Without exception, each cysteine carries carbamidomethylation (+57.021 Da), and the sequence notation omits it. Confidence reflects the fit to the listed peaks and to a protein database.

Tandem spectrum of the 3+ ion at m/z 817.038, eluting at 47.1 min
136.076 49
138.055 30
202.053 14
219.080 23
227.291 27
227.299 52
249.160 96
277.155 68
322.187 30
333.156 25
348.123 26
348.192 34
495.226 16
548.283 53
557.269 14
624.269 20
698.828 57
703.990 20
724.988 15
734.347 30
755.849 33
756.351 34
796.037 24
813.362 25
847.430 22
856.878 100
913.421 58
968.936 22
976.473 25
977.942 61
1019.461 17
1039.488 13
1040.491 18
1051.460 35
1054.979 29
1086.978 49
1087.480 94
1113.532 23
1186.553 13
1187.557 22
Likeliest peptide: IYAM[Oxidation]EISDNPGEHELGEPEFR (prob. 99%)
Modified residues: oxidation on M4
Formula: C106H157N27O38S
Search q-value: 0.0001
Protein's organism: Homo sapiens
Measured neutral mass: 2448.092 Da
Stretches of unproven order: I1-Y2, P10-E12, G16-E17, P18-E19, F20-R21
What each peak is: 322.187 y2, 548.283 y4, 734.347 y6, 847.430 y7, 976.473 y8, 1113.532 y9, 557.269 y9(2+), 698.828 y12(2+), 755.849 y13(2+), 813.362 y14(2+), 856.878 y15(2+), 913.421 y16(2+), 977.942 y17(2+), 1051.460 y18(2+), 1086.978 y19(2+), 724.988 y19(3+), 277.155 b2, 348.192 b3, 495.226 b4, 624.269 b5, 968.936 y17-H2O(2+), 1019.461 y18-CH4SO(2+), 1054.979 y19-CH4SO(2+), 249.160 a2, 219.080 int(AM[Oxidation]), 348.123 int(AM[Oxidation]E), 136.076 imm Y, 756.351 y13(2+) 13C, 1087.480 y19(2+) 13C

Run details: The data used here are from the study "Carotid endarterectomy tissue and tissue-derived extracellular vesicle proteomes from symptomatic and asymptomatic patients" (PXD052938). The biological source of the sample is Homo sapiens. Proteolytic enzyme: trypsin. Mass spectrometer Orbitrap Exploris 480, fragmentation HCD.